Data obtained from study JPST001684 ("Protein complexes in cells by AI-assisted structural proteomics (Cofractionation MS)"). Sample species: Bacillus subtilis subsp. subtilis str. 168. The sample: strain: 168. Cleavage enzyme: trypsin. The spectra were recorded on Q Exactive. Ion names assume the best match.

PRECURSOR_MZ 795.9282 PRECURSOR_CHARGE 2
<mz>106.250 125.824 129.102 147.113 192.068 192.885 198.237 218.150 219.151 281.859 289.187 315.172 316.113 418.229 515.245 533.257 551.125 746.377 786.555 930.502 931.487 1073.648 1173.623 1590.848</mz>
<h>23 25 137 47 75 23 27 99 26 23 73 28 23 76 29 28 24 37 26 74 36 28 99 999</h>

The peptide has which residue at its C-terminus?
That is lysine (K).

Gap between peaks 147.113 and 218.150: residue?
Measured gap 71.037 versus residue mass 71.037: a match to alanine (A).

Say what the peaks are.
129.102 y1-18; 147.113 y1; 218.150 y2; 219.151 a2; 289.187 y3; 316.113 int. DEA; 418.229 y4; 515.245 y5-18; 533.257 y5; 746.377 b6; 930.502 b8; 1173.623 b10; 1590.848 precursor

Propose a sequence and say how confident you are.
VFDRVEALKDEAAK (prob. 99%)

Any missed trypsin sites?
2: after R4 and K9.

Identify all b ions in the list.
b6, b8 and b10.

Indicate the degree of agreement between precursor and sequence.
The error is +0.3 ppm, given a calculated m/z of 795.9279.